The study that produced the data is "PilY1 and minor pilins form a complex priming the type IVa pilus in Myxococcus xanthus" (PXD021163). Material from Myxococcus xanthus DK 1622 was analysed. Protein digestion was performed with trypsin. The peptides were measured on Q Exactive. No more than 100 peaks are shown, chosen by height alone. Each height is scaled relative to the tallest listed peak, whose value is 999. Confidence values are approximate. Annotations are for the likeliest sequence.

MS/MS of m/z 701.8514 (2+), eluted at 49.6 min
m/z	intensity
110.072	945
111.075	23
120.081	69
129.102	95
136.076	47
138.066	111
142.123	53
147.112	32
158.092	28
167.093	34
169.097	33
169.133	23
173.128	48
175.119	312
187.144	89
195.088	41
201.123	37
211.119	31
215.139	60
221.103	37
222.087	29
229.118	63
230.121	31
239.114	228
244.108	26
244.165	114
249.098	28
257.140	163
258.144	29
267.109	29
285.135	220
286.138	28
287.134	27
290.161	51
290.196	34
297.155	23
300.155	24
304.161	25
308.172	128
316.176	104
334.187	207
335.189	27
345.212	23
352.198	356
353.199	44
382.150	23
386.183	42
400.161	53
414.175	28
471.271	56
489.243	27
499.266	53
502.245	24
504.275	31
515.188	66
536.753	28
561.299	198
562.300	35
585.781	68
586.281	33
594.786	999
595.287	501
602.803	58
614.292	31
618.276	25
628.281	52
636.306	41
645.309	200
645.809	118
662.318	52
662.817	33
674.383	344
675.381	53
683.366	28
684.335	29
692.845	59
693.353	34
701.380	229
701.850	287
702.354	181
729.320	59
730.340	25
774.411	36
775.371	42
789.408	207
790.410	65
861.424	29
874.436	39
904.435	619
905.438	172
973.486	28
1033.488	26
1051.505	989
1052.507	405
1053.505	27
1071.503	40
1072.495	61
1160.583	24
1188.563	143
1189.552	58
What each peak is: immonium H at 110.072, immonium H iso1 at 111.075, immonium F at 120.081, y(1)-NH3 at 158.092, internal-SL-CO at 173.128, y(1) at 175.119, a(2) at 187.144, internal-SL at 201.123, internal-TH-CO at 211.119, b(2) at 215.139, internal-TH-H2O at 221.103, internal-DL at 229.118, internal-TH at 239.114, internal-HF-CO at 257.140, internal-LGS at 258.144, internal-HF at 285.135, internal-DLG at 286.138, y(2)-NH3 at 287.134, y(2) at 304.161, b(3)-H2O at 334.187, b(3)-H2O iso1 at 335.189, b(3) at 352.198, b(3) iso1 at 353.199, internal-THF at 386.183, internal-HFD at 400.161, a(4) at 471.271, b(4) at 499.266, y(4) at 504.275, internal-HFDD at 515.188, y(5) at 561.299, y(5) iso1 at 562.300, y(10)-H2O++ at 585.781, y(10)-H2O++ iso1 at 586.281, y(10)++ at 594.786, y(10)++ iso1 at 595.287, b(5) at 614.292, y(11)-H2O++ at 636.306, y(11)++ at 645.309, y(11)++ iso1 at 645.809, y(6) at 674.383, y(6) iso1 at 675.381, precursor-H2O++ at 692.845, precursor-H2O++ iso1 at 693.353, precursor++ at 701.850, precursor++ iso1 at 702.354, b(6) at 729.320, y(7) at 789.408, y(7) iso1 at 790.410, y(8) at 904.435, y(8) iso1 at 905.438, y(9)-H2O at 1033.488, y(9) at 1051.505, y(9) iso1 at 1052.507, y(9) iso2 at 1053.505, y(10) at 1188.563
First choice: LTHFDDLGSLER (prob. 99%)
Mods: none | Calculated monoisotopic mass: 1401.6888 Da | Precursor error: -0.4 ppm | Intensity explained: 81% | Bond coverage: 10 of 11 | Source protein: Kinase, pfkB family (MXAN_3720, Q1D617) | Residues: 297-308 | Taxon: Myxococcus xanthus